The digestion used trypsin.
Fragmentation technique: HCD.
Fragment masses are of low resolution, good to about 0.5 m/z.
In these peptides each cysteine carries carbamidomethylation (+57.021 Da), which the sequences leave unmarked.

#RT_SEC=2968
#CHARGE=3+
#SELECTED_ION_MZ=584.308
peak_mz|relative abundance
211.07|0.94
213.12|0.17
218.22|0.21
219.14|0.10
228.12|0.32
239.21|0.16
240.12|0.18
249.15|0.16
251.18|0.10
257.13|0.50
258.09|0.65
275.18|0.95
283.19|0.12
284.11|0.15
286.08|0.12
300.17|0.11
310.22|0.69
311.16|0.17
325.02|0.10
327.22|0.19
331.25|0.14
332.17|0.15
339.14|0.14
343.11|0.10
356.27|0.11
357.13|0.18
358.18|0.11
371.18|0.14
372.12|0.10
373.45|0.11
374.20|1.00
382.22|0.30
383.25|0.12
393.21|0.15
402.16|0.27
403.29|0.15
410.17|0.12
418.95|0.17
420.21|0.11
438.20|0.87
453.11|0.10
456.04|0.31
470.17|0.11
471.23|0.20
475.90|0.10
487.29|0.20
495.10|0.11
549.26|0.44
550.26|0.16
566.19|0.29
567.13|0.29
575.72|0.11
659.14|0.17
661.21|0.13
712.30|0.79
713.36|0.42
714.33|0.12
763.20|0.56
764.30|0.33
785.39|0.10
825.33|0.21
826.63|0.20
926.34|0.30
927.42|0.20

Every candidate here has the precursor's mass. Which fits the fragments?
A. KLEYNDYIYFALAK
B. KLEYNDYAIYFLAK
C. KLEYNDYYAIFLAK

The answer is A.

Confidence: 99%
Annotation: 331.25 = y(3) +LAK, 402.16 = y(4) +A, 549.26 = y(5) +F, 275.18 = y(5)++, 712.30 = y(6) +Y, 825.33 = y(7) +I, 371.18 = b(3) +KLE, 763.20 = b(6) +YND, 382.22 = b(6)++, 926.34 = b(7) +Y, 343.11 = a(3), 550.26 = y(5) isotope, 713.36 = y(6) isotope, 764.30 = b(6) isotope, 927.42 = b(7) isotope